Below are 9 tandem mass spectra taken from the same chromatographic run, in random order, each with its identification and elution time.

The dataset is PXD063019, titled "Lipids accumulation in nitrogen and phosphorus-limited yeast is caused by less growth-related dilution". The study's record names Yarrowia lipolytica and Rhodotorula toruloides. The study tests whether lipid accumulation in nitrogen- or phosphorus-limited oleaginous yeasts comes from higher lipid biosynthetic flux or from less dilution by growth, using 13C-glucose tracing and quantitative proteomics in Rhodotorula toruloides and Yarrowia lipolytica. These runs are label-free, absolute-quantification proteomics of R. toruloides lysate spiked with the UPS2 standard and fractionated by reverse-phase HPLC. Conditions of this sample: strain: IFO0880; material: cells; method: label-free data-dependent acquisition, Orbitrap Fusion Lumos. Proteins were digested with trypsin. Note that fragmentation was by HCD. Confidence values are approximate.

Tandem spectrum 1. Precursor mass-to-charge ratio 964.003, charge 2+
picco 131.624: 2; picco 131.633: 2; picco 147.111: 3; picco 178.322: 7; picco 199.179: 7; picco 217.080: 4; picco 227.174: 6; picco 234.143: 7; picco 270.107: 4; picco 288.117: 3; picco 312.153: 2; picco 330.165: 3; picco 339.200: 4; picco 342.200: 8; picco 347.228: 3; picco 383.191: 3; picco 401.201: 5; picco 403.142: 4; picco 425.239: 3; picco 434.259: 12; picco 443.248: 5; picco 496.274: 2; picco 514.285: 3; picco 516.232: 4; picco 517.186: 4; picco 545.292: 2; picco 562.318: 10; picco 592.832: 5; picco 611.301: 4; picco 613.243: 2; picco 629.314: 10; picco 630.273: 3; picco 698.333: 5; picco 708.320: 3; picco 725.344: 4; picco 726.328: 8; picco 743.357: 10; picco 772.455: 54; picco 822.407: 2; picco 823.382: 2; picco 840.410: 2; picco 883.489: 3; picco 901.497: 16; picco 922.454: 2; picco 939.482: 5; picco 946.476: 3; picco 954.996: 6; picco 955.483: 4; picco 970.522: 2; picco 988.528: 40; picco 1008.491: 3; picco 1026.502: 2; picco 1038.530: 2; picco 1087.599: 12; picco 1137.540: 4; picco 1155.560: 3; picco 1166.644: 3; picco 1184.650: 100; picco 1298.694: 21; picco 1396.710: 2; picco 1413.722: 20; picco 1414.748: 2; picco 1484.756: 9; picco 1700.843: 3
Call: LLDTADNPVSEPIQSLSK [99%]
Fragment ions: 147.111 -> y1; 199.179 -> a2; 217.080 -> int DT; 227.174 -> b2; 234.143 -> y2; 270.107 -> int DTA-H2O; 288.117 -> int DTA; 312.153 -> int LDT-H2O; 330.165 -> int LDT; 339.200 -> int PIQ; 342.200 -> b3; 347.228 -> y3; 401.201 -> int LDTA; 403.142 -> int DTAD; 425.239 -> b4-H2O; 434.259 -> y4; 443.248 -> b4; 496.274 -> b5-H2O; 514.285 -> b5; 545.292 -> y5-NH3; 562.318 -> y5; 592.832 -> y11++; 611.301 -> b6-H2O; 629.314 -> b6; 725.344 -> b7-H2O; 726.328 -> b7-NH3; 743.357 -> b7; 772.455 -> y7; 822.407 -> b8-H2O; 823.382 -> b8-NH3; 840.410 -> b8; 883.489 -> y8-H2O; 901.497 -> y8; 922.454 -> b9-NH3; 939.482 -> b9; 954.996 -> precursor-H2O++; 955.483 -> precursor-NH3++; 970.522 -> y9-H2O; 988.528 -> y9; 1008.491 -> b10-H2O; 1026.502 -> b10; 1087.599 -> y10; 1137.540 -> b11-H2O; 1155.560 -> b11; 1166.644 -> y11-H2O; 1184.650 -> y11; 1298.694 -> y12; 1396.710 -> y13-NH3; 1413.722 -> y13; 1484.756 -> y14; 1700.843 -> y16
Recorded at 66.8 min

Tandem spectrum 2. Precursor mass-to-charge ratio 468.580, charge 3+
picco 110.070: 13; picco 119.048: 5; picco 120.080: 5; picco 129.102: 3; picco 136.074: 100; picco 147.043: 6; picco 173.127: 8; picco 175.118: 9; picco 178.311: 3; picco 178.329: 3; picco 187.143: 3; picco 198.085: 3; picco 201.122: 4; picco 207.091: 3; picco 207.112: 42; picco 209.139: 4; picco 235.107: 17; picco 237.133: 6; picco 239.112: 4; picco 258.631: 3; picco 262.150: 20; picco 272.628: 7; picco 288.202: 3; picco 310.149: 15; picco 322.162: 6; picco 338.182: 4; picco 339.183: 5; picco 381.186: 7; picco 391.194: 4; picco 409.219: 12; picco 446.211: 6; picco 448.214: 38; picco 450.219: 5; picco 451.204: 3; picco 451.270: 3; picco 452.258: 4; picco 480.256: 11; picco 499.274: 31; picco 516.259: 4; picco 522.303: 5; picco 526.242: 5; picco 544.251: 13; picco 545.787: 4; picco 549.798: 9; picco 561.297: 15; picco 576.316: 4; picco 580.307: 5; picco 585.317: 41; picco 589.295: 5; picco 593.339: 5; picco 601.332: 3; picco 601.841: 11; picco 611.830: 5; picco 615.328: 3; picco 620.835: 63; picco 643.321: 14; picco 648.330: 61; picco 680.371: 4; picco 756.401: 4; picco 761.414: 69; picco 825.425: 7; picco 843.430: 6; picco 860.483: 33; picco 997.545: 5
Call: YAATHVISLGESR [99%]
Fragment ions: 110.070 -> Imm-H; 136.074 -> Imm-Y; 173.127 -> int IS-CO; 175.118 -> y1; 201.122 -> int IS; 207.112 -> a2; 209.139 -> int HV-CO; 235.107 -> b2; 237.133 -> int HV; 239.112 -> int TH; 262.150 -> y2; 272.628 -> b5++; 310.149 -> int ATH; 322.162 -> b6++; 338.182 -> int THV; 381.186 -> int AATH; 391.194 -> y3; 409.219 -> int ATHV; 448.214 -> y4; 499.274 -> y9++; 516.259 -> a5; 526.242 -> b5-H2O; 544.251 -> b5; 549.798 -> y10++; 561.297 -> y5; 576.316 -> y11-H2O++; 585.317 -> y11++; 611.830 -> y12-H2O++; 615.328 -> a6; 620.835 -> y12++; 643.321 -> b6; 648.330 -> y6; 756.401 -> b7; 761.414 -> y7; 825.425 -> b8-H2O; 843.430 -> b8; 860.483 -> y8; 997.545 -> y9
Recorded at 41.3 min

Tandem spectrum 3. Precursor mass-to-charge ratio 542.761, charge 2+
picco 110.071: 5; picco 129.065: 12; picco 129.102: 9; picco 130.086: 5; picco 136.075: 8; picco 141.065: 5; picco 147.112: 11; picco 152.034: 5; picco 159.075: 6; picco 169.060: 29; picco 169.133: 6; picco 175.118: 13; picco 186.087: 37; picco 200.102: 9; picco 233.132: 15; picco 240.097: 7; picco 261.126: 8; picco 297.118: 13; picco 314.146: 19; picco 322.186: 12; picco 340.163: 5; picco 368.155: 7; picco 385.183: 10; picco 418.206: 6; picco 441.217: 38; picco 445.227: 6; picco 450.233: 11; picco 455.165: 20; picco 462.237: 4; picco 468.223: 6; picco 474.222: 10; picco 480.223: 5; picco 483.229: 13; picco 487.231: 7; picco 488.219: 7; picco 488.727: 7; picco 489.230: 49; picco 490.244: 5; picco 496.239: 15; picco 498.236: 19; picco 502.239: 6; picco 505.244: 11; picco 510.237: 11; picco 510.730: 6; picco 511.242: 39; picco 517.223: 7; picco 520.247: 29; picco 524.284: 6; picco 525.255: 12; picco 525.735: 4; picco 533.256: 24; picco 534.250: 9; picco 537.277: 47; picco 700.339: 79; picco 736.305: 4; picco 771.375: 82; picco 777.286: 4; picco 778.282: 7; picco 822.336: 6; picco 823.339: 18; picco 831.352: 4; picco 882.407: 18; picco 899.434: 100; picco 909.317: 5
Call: GQQAYSQFR [99%]
Fragment ions: 136.075 -> Imm-Y; 169.060 -> b2-NH3; 175.118 -> y1; 186.087 -> b2; 200.102 -> int QA; 297.118 -> b3-NH3; 314.146 -> b3; 322.186 -> y2; 368.155 -> b4-NH3; 385.183 -> b4; 441.217 -> y7-H2O++; 505.244 -> y8-H2O++; 520.247 -> y4-NH3; 534.250 -> precursor-NH3++; 537.277 -> y4; 700.339 -> y5; 771.375 -> y6; 882.407 -> y7-NH3; 899.434 -> y7
Recorded at 26.0 min

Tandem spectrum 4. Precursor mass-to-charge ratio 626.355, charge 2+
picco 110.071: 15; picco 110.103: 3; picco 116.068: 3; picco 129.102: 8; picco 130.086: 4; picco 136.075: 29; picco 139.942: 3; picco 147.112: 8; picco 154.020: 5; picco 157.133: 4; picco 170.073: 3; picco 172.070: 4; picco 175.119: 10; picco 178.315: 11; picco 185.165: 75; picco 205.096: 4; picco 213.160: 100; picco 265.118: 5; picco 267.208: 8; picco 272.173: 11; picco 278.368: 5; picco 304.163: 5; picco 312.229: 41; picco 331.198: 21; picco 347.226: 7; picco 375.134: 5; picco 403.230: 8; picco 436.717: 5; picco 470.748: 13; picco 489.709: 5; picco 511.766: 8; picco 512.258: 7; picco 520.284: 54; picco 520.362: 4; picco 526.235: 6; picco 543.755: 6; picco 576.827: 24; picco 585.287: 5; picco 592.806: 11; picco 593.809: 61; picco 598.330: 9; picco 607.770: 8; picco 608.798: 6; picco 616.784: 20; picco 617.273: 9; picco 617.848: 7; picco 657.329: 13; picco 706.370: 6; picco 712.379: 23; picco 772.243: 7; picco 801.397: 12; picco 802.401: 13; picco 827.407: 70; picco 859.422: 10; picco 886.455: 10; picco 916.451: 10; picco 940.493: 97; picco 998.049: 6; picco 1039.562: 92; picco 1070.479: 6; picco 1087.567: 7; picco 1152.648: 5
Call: VLVLDNGGHSIK [99%]
Fragment ions: 110.071 -> Imm-H; 129.102 -> y1-H2O; 130.086 -> y1-NH3; 147.112 -> y1; 185.165 -> a2; 213.160 -> b2; 312.229 -> b3; 347.226 -> y3; 470.748 -> y9++; 511.766 -> y10-NH3++; 520.284 -> y10++; 576.827 -> y11++; 598.330 -> y6; 617.848 -> precursor-NH3++; 712.379 -> y7; 827.407 -> y8; 940.493 -> y9; 1039.562 -> y10; 1152.648 -> y11
Recorded at 39.1 min

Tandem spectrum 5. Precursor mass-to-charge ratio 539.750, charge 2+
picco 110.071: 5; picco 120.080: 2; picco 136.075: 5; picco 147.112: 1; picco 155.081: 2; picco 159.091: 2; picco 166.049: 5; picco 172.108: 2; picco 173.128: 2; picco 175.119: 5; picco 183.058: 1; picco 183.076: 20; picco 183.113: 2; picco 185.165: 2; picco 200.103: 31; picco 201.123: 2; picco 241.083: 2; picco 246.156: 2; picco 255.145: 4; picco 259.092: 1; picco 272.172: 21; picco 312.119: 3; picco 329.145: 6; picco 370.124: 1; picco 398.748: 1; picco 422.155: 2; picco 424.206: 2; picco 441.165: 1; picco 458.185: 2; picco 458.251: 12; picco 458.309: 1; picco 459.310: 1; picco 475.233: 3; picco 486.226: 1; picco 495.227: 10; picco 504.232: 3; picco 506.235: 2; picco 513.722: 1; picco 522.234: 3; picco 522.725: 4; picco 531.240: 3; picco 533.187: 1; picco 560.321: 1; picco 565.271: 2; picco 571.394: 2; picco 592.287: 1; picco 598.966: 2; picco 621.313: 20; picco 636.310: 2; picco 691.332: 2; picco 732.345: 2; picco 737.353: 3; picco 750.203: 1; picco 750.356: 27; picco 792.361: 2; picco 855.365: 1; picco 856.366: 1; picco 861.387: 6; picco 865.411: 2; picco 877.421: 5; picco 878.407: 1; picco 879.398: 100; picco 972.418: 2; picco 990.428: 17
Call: AQEEYWPR [99%]
Fragment ions: 136.075 -> Imm-Y; 159.091 -> Imm-W; 172.108 -> a2; 175.119 -> y1; 183.076 -> b2-NH3; 200.103 -> b2; 241.083 -> int EE-H2O; 255.145 -> y2-NH3; 259.092 -> int EE; 272.172 -> y2; 312.119 -> b3-NH3; 329.145 -> b3; 422.155 -> int EEY; 441.165 -> b4-NH3; 458.185 -> b4; 458.251 -> y3; 495.227 -> y7-H2O++; 504.232 -> y7++; 531.240 -> precursor-NH3++; 621.313 -> y4; 732.345 -> y5-H2O; 750.356 -> y5; 861.387 -> y6-H2O; 879.398 -> y6; 990.428 -> y7-NH3
Recorded at 38.4 min

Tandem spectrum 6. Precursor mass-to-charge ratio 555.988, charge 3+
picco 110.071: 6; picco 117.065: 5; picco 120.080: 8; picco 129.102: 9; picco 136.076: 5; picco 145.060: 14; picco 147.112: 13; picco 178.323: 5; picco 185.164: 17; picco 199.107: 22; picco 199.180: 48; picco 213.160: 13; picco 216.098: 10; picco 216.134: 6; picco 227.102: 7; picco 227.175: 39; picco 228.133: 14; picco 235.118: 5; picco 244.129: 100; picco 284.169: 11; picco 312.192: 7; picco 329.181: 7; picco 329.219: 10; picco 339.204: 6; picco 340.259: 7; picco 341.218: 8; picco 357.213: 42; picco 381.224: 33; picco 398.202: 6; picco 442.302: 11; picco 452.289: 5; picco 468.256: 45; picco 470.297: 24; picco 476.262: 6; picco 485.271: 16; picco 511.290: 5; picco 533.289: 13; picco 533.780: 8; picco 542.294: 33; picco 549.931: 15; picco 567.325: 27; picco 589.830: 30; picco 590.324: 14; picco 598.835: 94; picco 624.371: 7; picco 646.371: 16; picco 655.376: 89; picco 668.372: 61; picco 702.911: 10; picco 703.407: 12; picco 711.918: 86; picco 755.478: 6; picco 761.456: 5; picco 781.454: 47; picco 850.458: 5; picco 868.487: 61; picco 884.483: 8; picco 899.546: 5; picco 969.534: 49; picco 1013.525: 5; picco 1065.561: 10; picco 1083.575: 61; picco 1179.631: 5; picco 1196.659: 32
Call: SGVLLLNTSLTVSPHK [99%]
Fragment ions: 110.071 -> Imm-H; 117.065 -> a2; 129.102 -> y1-H2O; 145.060 -> b2; 147.112 -> y1; 185.164 -> int VL-CO; 199.180 -> int LL-CO; 213.160 -> int VL; 216.098 -> int NT; 216.134 -> a3; 227.175 -> int LL; 228.133 -> int LN; 235.118 -> int PH; 244.129 -> b3; 284.169 -> y2; 329.181 -> int LNT; 329.219 -> a4; 339.204 -> b4-H2O; 340.259 -> int LLL; 341.218 -> int LLN; 357.213 -> b4; 381.224 -> y3; 442.302 -> a5; 452.289 -> b5-H2O; 468.256 -> y4; 470.297 -> b5; 476.262 -> y9-H2O++; 485.271 -> y9++; 533.289 -> y10-H2O++; 533.780 -> y10-NH3++; 542.294 -> y10++; 567.325 -> y5; 589.830 -> y11-H2O++; 590.324 -> y11-NH3++; 598.835 -> y11++; 646.371 -> y12-H2O++; 655.376 -> y12++; 668.372 -> y6; 702.911 -> y13-H2O++; 703.407 -> y13-NH3++; 711.918 -> y13++; 761.456 -> y14++; 781.454 -> y7; 868.487 -> y8; 969.534 -> y9; 1065.561 -> y10-H2O; 1083.575 -> y10; 1179.631 -> y11-NH3; 1196.659 -> y11
Recorded at 67.5 min

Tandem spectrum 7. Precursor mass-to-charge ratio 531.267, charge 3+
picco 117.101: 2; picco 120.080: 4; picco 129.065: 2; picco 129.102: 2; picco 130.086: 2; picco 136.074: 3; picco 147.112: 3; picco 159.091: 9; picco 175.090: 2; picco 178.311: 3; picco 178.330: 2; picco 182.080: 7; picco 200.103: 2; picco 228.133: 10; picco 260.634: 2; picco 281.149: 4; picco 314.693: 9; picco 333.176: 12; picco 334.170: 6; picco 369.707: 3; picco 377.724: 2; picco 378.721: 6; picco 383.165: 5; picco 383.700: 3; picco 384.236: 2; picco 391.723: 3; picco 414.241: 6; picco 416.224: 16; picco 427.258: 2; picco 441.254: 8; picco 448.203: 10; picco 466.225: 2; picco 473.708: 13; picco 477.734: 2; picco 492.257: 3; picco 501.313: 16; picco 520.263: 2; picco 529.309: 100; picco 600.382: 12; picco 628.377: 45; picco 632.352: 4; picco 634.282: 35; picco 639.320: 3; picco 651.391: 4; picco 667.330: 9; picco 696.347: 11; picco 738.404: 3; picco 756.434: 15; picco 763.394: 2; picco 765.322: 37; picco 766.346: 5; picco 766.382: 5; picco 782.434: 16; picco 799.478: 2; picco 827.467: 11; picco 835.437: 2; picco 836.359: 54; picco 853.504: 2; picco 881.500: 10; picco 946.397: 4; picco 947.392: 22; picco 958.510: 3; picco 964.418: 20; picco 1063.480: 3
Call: RTTGIVQAMWDGEK [99%]
Fragment ions: 129.102 -> y1-H2O; 130.086 -> y1-NH3; 147.112 -> y1; 159.091 -> Imm-W; 200.103 -> b4-NH3++; 228.133 -> int VQ; 314.693 -> b6++; 333.176 -> y3; 378.721 -> b7++; 383.165 -> y6++; 414.241 -> b8++; 416.224 -> b4; 448.203 -> y4; 473.708 -> y8-H2O++; 501.313 -> a5; 529.309 -> b5; 600.382 -> a6; 628.377 -> b6; 634.282 -> y5; 756.434 -> b7; 765.322 -> y6; 799.478 -> a8; 827.467 -> b8; 836.359 -> y7; 947.392 -> y8-NH3; 958.510 -> b9; 964.418 -> y8; 1063.480 -> y9
Apparently also in the isolation window: RHPEFVMGFVAM[Oxidation]R (3+, m/z 531.60): 492.257 -> y4; 520.263 -> b4; 667.330 -> b5; 696.347 -> y6
Recorded at 52.9 min

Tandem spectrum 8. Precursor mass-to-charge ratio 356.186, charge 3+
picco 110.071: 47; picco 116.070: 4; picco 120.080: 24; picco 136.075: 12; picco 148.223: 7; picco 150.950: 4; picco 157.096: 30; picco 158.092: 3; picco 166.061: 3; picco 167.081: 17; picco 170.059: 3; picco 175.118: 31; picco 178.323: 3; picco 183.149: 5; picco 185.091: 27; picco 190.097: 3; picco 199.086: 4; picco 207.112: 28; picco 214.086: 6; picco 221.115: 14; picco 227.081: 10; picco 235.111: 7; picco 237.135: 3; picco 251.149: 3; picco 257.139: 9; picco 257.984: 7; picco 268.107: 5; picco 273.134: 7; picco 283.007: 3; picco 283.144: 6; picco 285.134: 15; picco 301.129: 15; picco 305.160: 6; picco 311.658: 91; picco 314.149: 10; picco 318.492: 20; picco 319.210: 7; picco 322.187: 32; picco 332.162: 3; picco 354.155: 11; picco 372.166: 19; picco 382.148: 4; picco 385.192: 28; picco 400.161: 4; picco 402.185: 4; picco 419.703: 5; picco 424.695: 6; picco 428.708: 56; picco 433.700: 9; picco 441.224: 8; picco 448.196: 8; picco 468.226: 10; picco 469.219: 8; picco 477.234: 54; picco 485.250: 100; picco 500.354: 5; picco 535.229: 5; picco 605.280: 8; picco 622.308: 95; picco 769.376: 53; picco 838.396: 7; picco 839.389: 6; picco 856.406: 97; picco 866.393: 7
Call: LPSFHYFR [99%]
Fragment ions: 110.071 -> Imm-H; 120.080 -> Imm-F; 136.075 -> Imm-Y; 157.096 -> int PS-CO; 158.092 -> y1-NH3; 167.081 -> int PS-H2O; 175.118 -> y1; 183.149 -> a2; 185.091 -> int PS; 257.139 -> int FH-CO; 273.134 -> int HY-CO; 285.134 -> int FH; 301.129 -> int HY; 305.160 -> y2-NH3; 311.658 -> y4++; 314.149 -> int PSF-H2O; 318.492 -> y7+++; 322.187 -> y2; 332.162 -> int PSF; 354.155 -> int SFH-H2O; 372.166 -> int SFH; 385.192 -> y5++; 419.703 -> y6-H2O++; 428.708 -> y6++; 448.196 -> int FHY; 468.226 -> y3-NH3; 469.219 -> int PSFH; 477.234 -> y7++; 485.250 -> y3; 535.229 -> int SFHY; 605.280 -> y4-NH3; 622.308 -> y4; 769.376 -> y5; 838.396 -> y6-H2O; 839.389 -> y6-NH3; 856.406 -> y6
Recorded at 53.0 min

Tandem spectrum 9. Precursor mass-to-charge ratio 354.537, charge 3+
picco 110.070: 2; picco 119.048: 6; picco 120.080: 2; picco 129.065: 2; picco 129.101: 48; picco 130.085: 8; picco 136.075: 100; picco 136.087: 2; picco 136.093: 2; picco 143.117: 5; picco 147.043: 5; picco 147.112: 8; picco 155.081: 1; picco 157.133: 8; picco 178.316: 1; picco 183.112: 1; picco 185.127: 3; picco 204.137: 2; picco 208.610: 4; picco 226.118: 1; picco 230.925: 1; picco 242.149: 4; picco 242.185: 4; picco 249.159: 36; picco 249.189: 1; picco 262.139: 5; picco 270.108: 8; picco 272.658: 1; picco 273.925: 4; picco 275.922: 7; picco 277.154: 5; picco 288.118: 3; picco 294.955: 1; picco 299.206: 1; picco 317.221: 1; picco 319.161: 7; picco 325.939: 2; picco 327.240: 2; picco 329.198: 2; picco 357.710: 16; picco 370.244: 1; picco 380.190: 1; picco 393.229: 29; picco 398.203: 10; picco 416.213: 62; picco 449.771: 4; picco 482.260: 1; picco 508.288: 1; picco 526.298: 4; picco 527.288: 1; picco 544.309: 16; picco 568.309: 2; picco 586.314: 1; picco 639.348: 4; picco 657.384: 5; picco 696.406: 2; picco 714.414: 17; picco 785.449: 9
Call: YLAGLKPGDK [99%]
Fragment ions: 129.065 -> int AG; 129.101 -> y1-H2O; 130.085 -> y1-NH3; 136.075 -> Imm-Y; 147.112 -> y1; 155.081 -> int PG; 157.133 -> int LA-CO; 185.127 -> int LA; 208.610 -> y4++; 242.149 -> int LAG; 242.185 -> int LK; 249.159 -> a2; 262.139 -> y2; 270.108 -> int PGD; 272.658 -> y5++; 277.154 -> b2; 299.206 -> int GLK; 319.161 -> y3; 329.198 -> y6++; 357.710 -> y7++; 370.244 -> int AGLK; 393.229 -> y8++; 398.203 -> y4-H2O; 416.213 -> y4; 449.771 -> y9++; 526.298 -> y5-H2O; 544.309 -> y5; 696.406 -> y7-H2O; 714.414 -> y7; 785.449 -> y8
Recorded at 30.5 min